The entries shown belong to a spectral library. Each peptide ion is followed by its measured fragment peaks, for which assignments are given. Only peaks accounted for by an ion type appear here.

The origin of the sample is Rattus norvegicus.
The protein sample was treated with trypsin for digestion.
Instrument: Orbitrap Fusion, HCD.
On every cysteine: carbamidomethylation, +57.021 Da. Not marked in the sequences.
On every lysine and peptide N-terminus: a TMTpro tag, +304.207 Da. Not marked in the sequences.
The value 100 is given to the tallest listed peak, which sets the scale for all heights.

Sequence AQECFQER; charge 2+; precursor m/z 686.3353
175.119,100 y1
739.318,67 y5
376.251,56 b1
120.081,50 Imm-F
633.352,42 b3
793.383,35 b4
504.309,33 b2
158.092,31 y1-NH3
305.214,29 tag ion
348.256,27 a1
579.288,20 y4
996.419,16 y7
418.139,16 internal-QEC
722.291,15 y5-NH3
304.161,13 y2
415.193,12 y3-NH3
868.360,12 y6
765.388,11 a4
436.165,11 internal-CFQ
605.356,10 a3
565.207,10 internal-QECF
912.456,9 a5
432.219,8 y3
287.135,7 y2-NH3
978.406,7 y7-H2O
940.448,7 b5
400.127,5 internal-QEC-H2O
1068.511,5 b6
851.329,5 y6-NH3
776.357,5 b4-NH3
ID confidence: 99%

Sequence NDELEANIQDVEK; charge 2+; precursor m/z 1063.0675
534.284,100 b2
451.320,83 y1
663.327,77 b3
905.452,70 b5
679.431,55 y3
1090.533,50 b7
776.411,50 b4
580.362,48 y2
976.490,37 b6
305.214,35 tag ion
419.257,29 b1
794.458,20 y4
1446.701,15 b10
748.416,14 a4
1203.618,14 b8
562.352,14 y2-H2O
922.516,13 y5
877.457,12 a5
1035.601,12 y6
635.331,11 a3
1220.684,8 y8
1331.677,7 b9
1149.640,7 y7
905.492,6 y5-NH3
904.505,6 y5-H2O
391.262,6 a1
1072.522,4 b7-H2O
1073.506,4 b7-NH3
1429.671,4 b10-NH3
1185.607,4 b8-H2O
661.420,4 y3-H2O
1054.553,4 parent-NH3^2
948.496,4 a6
243.134,4 internal-EL
1674.816,3 b12
471.219,3 internal-NIQD
1314.651,3 b9-NH3
428.214,3 internal-LEAN
517.258,3 b2-NH3
357.177,2 internal-IQD
242.150,2 internal-IQ
1175.618,2 a8
433.310,2 y1-H2O
1132.613,2 y7-NH3
245.077,2 internal-DE
244.093,2 internal-QD
1462.806,2 y10
299.171,2 internal-ANI
888.428,2 b5-NH3
645.316,2 b3-H2O
776.446,2 y4-H2O
1573.835,2 y11-H2O
ID confidence: 99%

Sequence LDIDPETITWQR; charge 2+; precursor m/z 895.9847
1030.530,100 y8
761.436,27 b4
533.325,20 b2
804.436,11 y6
175.119,9 y1
418.298,9 b1
390.303,6 a1
310.139,6 internal-PET-H2O
305.214,5 tag ion
1012.520,5 y8-H2O
328.150,5 internal-PET
1013.509,4 y8-NH3
227.103,4 internal-PE
1258.640,4 y10
286.151,4 y2-NH3
646.409,4 b3
159.092,4 Imm-W
489.256,3 y3
472.230,3 y3-NH3
590.305,2 y4
1070.569,2 b7-H2O
288.134,2 internal-TW
303.177,2 y2
573.278,2 y9^2
315.145,2 internal-WQ
199.107,2 internal-PE-CO
542.281,2 internal-PETIT
441.234,2 internal-PETI
1145.556,1 y9
260.139,1 internal-TW-CO
158.092,1 y1-NH3
703.388,1 y5
1373.667,1 y11
1088.581,1 b7
743.424,1 b4-H2O
728.362,1 internal-PETITW
ID confidence: 99%

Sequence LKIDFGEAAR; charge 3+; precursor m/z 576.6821
650.326,100 y6
175.119,54 y1
317.193,30 y3
418.298,20 b1
305.214,18 tag ion
158.093,17 y1-NH3
539.859,15 b4^2
120.081,15 Imm-F
390.304,12 a1
765.352,8 y7
503.257,7 y5
641.904,6 b6^2
425.803,5 b2^2
229.130,5 y2-NH3
300.167,5 y3-NH3
878.436,5 y8
157.109,4 y1-H2O
706.425,4 b7^2
748.325,4 y7-NH3
258.109,4 internal-GEA
246.156,3 y2
334.140,3 internal-FGE
633.299,3 y6-NH3
613.394,3 b5^2
486.231,2 y5-NH3
741.942,2 b8^2
ID confidence: 99%